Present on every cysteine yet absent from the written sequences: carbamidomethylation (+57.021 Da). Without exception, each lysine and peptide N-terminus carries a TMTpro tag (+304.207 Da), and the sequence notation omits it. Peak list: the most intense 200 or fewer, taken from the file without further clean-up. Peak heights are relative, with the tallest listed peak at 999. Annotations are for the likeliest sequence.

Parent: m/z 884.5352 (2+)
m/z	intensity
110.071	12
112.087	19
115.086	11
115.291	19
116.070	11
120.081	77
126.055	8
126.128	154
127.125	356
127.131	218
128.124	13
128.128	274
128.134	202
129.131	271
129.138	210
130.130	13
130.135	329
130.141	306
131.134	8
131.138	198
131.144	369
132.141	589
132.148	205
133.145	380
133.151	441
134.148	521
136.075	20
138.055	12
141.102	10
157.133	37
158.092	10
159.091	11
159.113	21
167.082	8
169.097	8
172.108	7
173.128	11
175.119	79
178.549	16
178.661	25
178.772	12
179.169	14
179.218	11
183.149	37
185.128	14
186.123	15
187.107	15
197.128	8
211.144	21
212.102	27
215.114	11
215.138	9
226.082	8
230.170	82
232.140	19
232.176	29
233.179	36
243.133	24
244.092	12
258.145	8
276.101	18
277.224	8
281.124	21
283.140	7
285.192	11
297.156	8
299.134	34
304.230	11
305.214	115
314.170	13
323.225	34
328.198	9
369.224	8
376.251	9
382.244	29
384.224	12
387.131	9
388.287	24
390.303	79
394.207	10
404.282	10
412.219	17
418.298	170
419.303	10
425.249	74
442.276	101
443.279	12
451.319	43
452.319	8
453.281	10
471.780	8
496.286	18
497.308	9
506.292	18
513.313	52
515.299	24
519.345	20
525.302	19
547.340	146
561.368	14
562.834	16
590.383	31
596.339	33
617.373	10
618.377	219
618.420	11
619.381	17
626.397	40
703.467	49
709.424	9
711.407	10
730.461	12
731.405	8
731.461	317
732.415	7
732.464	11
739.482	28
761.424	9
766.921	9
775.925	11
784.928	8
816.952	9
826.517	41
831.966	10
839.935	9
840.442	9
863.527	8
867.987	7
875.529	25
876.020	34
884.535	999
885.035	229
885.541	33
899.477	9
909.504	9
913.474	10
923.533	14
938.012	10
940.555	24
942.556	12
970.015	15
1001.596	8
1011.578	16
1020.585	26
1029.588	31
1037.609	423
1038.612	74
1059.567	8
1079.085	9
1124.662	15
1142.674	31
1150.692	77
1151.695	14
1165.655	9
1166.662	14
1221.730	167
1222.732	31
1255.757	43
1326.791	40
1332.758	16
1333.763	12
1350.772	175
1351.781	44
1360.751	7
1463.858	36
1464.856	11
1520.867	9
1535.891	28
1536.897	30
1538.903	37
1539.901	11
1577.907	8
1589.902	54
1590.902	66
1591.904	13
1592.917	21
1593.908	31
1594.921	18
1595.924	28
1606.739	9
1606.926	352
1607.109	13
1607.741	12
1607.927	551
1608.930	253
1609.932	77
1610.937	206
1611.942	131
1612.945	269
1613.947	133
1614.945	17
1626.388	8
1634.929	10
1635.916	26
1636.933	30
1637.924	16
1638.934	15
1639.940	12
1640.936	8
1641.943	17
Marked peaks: 175.119 -> y1, 232.140 -> y2, 442.276 -> y4, 513.313 -> y5, 626.397 -> y6, 739.482 -> y7, 826.517 -> y8, 940.555 -> y9, 1037.609 -> y10, 1150.692 -> y11, 1221.730 -> y12, 1350.772 -> y13, 418.298 -> b1, 547.340 -> b2, 618.377 -> b3, 731.461 -> b4, 942.556 -> b6, 1029.588 -> b7, 1142.674 -> b8, 1255.757 -> b9, 1326.791 -> b10, 158.092 -> y1-NH3, 215.114 -> y2-NH3, 328.198 -> y3-NH3, 425.249 -> y4-NH3, 496.286 -> y5-NH3, 923.533 -> y9-NH3, 1020.585 -> y10-NH3, 1332.758 -> y13-H2O, 1011.578 -> b7-H2O, 1124.662 -> b8-H2O, 390.303 -> a1, 519.345 -> a2, 590.383 -> a3, 703.467 -> a4, 1001.596 -> a7, 875.529 -> parent-H2O(2+), 876.020 -> parent-NH3(2+), 884.535 -> parent(2+), 141.102 -> internal AP-CO, 157.133 -> internal AL-CO, 169.097 -> internal AP, 183.149 -> internal LP-CO, 185.128 -> internal AL, 211.144 -> internal LP, 212.102 -> internal PN, 281.124 -> internal PNS-H2O, 299.134 -> internal PNS, 314.170 -> internal EAL, 412.219 -> internal LPNS, 525.302 -> internal PNSLL, 596.339 -> internal PNSLLA, 112.087 -> imm(R-NH3), 305.214 -> intact tag, 126.128 -> reporter ion, 127.125 -> reporter ion, 127.131 -> reporter ion, 128.124 -> reporter ion, 128.128 -> reporter ion, 128.134 -> reporter ion, 129.131 -> reporter ion, 129.138 -> reporter ion, 130.130 -> reporter ion, 130.135 -> reporter ion, 130.141 -> reporter ion, 131.134 -> reporter ion, 131.138 -> reporter ion, 131.144 -> reporter ion, 132.141 -> reporter ion, 132.148 -> reporter ion, 133.145 -> reporter ion, 133.151 -> reporter ion, 134.148 -> reporter ion, 419.303 -> b1 iso1, 443.279 -> y4 iso1, 619.381 -> b3 iso1, 732.464 -> b4 iso1, 885.035 -> parent(2+) iso1, 885.541 -> parent(2+) iso2, 1038.612 -> y10 iso1, 1151.695 -> y11 iso1, 1222.732 -> y12 iso1, 1333.763 -> y13-H2O iso1, 1351.781 -> y13 iso1
Suggested sequence: LEALPNSLLAPLGR
Confidence in the match: 99%
PTMs: only the fixed ones
Bonds covered: 12 of 13
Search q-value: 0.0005
Protein: Insulin-like growth factor-binding protein complex acid labile subunit (IGFALS, P35858)
Protein's organism: Homo sapiens
Measured neutral mass: 1767.056 Da
Residues the ladder does not order: P11-L12

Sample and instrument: The biological material was derived from Homo sapiens. Proteins were cut into peptides with trypsin. The mass spectrometer used was Orbitrap Exploris 480, with HCD as the fragmentation method.